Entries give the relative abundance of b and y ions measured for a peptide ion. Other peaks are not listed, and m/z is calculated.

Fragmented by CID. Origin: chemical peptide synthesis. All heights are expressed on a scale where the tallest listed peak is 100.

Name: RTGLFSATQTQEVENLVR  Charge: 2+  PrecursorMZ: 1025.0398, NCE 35
387.271 4 y3
428.262 12 b4
501.314 88 y4
544.291 4 y9^2+
575.330 12 b5
630.357 21 y5
660.831 12 b12^2+
662.362 8 b6
729.425 79 y6
733.399 25 b7
831.908 12 b15^2+
834.447 67 b8
858.468 17 y7
888.450 21 b16^2+
896.465 4 y16^2+
962.505 42 b9
986.527 17 y8
1063.553 17 b10
1087.574 25 y9
1191.612 17 b11
1215.633 12 y10
1316.680 25 y11
1320.654 96 b12
1387.718 25 y12
1419.723 38 b13
1474.750 21 y13
1548.765 100 b14
1621.818 12 y14
1662.808 12 b15
1775.892 17 b16
1791.924 17 y16
1874.961 71 b17
1892.971 25 y17

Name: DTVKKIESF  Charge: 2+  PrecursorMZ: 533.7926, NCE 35
166.086 32 y1
217.082 16 b2
253.118 52 y2
376.221 8 y6^2+
407.737 16 b7^2+
425.755 56 y7^2+
451.253 52 b8^2+
476.279 100 y8^2+
495.245 4 y4
572.340 8 b5
623.340 40 y5
685.424 40 b6
751.435 76 y6
814.467 44 b7
850.503 24 y7
901.499 28 b8

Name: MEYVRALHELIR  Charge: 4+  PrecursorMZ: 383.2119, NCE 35
175.119 2 y1
261.090 3 b2
288.203 1 y2
334.198 2 y5^2+
369.565 2 y9^3+
401.287 2 y3
424.154 46 b3
466.933 100 y11^3+
500.755 4 b8^2+
530.330 3 y4

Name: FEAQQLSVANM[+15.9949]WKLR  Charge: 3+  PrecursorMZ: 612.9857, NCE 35
277.118 13 b2
348.155 3 b3
432.231 1 y6^2+
467.750 2 y7^2+
476.214 1 b4
517.284 3 y8^2+
560.800 7 y9^2+
602.377 1 y4
604.273 7 b5
681.372 13 y11^2+
717.357 2 b6
745.401 8 y12^2+
749.413 4 y5
780.919 100 y13^2+
804.389 1 b7
845.441 11 y14^2+

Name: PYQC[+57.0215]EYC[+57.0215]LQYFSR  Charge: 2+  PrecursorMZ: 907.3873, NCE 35
261.123 4 b2
262.151 7 y2
389.182 29 b3
409.219 36 y3
549.213 12 b4
572.283 100 y4
633.285 5 y9^2+
678.255 25 b5
700.341 66 y5
713.300 3 y10^2+
777.329 25 y11^2+
813.425 46 y6
841.319 36 b6
858.861 10 y12^2+
973.456 97 y7
1001.349 15 b7
1114.433 23 b8
1136.519 96 y8
1242.492 37 b9
1265.562 51 y9
1405.555 21 b10
1425.593 85 y10
1552.624 12 b11
1553.651 29 y11
1639.656 3 b12
1716.714 3 y12

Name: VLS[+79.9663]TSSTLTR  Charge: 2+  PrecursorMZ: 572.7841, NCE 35
175.119 8 y1
213.160 37 b2
276.167 25 y2
380.158 15 b3
383.209 29 y7^2+
389.251 18 y3
466.708 2 y8^2+
481.206 7 b4
490.298 23 y4
577.330 4 y5
655.270 4 b6
664.362 36 y6
756.318 1 b7
765.410 29 y7
869.402 3 b8
932.408 100 y8
970.449 3 b9
1045.493 2 y9

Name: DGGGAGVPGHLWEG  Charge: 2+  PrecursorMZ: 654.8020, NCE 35
205.082 2 y2
230.077 1 b3
287.099 2 b4
358.136 5 b5
391.161 3 y3
398.193 1 y7^2+
403.183 1 b10^2+
415.157 4 b6
447.727 2 y8^2+
459.725 2 b11^2+
476.238 2 y9^2+
504.245 3 y4
511.756 3 y10^2+
514.226 39 b7
540.267 10 y11^2+
552.765 12 b12^2+
568.778 7 y12^2+
597.289 13 y13^2+
611.278 9 b8
617.286 61 b13^2+
641.304 6 y5
668.300 1 b9
698.326 3 y6
795.378 100 y7
805.359 4 b10
894.447 6 y8
918.443 4 b11
951.468 14 y9
1022.505 2 y10
1079.527 2 y11
1104.522 14 b12
1136.548 1 y12

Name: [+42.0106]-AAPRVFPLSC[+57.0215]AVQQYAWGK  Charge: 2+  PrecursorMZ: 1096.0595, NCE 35
390.214 32 y3
438.246 11 b4
461.251 22 y4
491.279 4 b9^2+
537.314 13 b5
571.295 4 b10^2+
606.813 9 b11^2+
624.314 23 y5
649.303 1 y11^2+
656.348 27 b12^2+
684.383 87 b6
705.845 2 y12^2+
720.377 2 b13^2+
752.373 12 y6
754.372 1 y13^2+
781.436 4 b7
784.406 25 b14^2+
827.906 1 y14^2+
865.938 27 b15^2+
880.431 21 y7
894.520 39 b8
901.456 7 b16^2+
979.500 15 y8
981.552 24 b9
994.496 27 b17^2+
1004.017 47 y17^2+
1023.007 23 b18^2+
1039.536 34 y18^2+
1050.537 19 y9
1141.582 16 b10
1210.567 8 y10
1212.619 36 b11
1297.599 14 y11
1311.688 100 b12
1410.683 1 y12
1439.746 52 b13
1507.736 31 y13
1567.805 32 b14
1654.805 5 y14
1730.868 26 b15
1753.873 2 y15
1801.905 59 b16
1987.985 19 b17

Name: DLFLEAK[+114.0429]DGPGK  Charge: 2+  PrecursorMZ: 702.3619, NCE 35
229.118 13 b2
301.187 13 y3
358.208 46 y4
376.187 58 b3
458.230 4 y8^2+
473.235 40 y5
489.271 20 b4
514.772 16 y9^2+
588.306 95 y10^2+
600.798 5 b10^2+
618.313 25 b5
644.848 57 y11^2+
689.350 17 b6
715.373 40 y6
786.410 80 y7
915.453 100 y8
931.488 22 b7
1028.537 61 y9
1046.515 34 b8
1103.537 12 b9
1175.605 9 y10
1200.589 1 b10
1257.611 8 b11

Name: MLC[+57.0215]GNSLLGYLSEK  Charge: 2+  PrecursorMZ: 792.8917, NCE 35
245.132 3 b2
276.155 2 y2
363.187 23 y3
405.162 14 b3
462.184 1 b4
476.271 31 y4
576.227 5 b5
590.814 1 y11^2+
639.335 14 y5
663.259 10 b6
670.829 100 y12^2+
696.356 82 y6
727.371 13 y13^2+
776.343 11 b7
809.440 41 y7
889.427 11 b8
922.524 20 y8
946.448 3 b9
1009.556 26 y9
1109.512 16 b10
1123.599 10 y10
1180.621 52 y11
1222.596 17 b11
1309.628 3 b12
1340.651 30 y12
1438.671 4 b13
1453.736 2 y13

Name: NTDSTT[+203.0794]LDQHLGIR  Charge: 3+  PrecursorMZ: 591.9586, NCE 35
173.116 1 y3^2+
175.119 5 y1
216.098 27 b2
288.203 9 y2
298.187 2 y5^2+
331.125 9 b3
345.224 11 y3
362.217 20 y6^2+
418.157 4 b4
419.730 10 y7^2+
458.309 13 y4
476.272 12 y8^2+
519.205 21 b5
595.367 1 y5
628.336 2 y9^2+
658.784 5 b10^2+
678.859 100 y10^2+
715.326 6 b11^2+
722.376 28 y11^2+
723.426 30 y6
743.836 4 b12^2+
779.889 85 y12^2+
800.378 5 b13^2+
823.332 31 b6
830.413 9 y13^2+
838.453 7 y7
936.416 3 b7
951.537 5 y8
1051.443 3 b8

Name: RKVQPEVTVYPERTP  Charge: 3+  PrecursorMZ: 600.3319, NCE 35
300.161 11 y5^2+
369.716 5 b6^2+
373.219 7 y3
381.693 16 y6^2+
384.272 3 b3
419.251 13 b7^2+
469.775 16 b8^2+
481.751 2 y8^2+
502.262 13 y4
512.330 10 b4
519.309 100 b9^2+
644.333 1 y11^2+
649.367 1 b11^2+
713.888 2 b12^2+
738.426 3 b6
762.378 80 y6
791.939 3 b13^2+
837.494 8 b7
842.462 7 b14^2+
861.446 10 y7
938.542 3 b8
962.494 9 y8
1037.610 7 b9
1061.563 2 y9
1200.674 3 b10

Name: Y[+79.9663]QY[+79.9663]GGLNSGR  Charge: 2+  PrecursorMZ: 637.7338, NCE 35
232.140 5 y2
319.172 20 y3
372.096 35 b2
433.215 26 y4
452.190 2 y8^2+
516.219 26 y9^2+
546.299 17 y5
603.321 20 y6
615.125 86 b3
660.342 65 y7
672.147 13 b4
729.168 15 b5
842.252 15 b6
903.372 100 y8
956.295 20 b7
1031.431 3 y9
1043.327 4 b8
1100.349 5 b9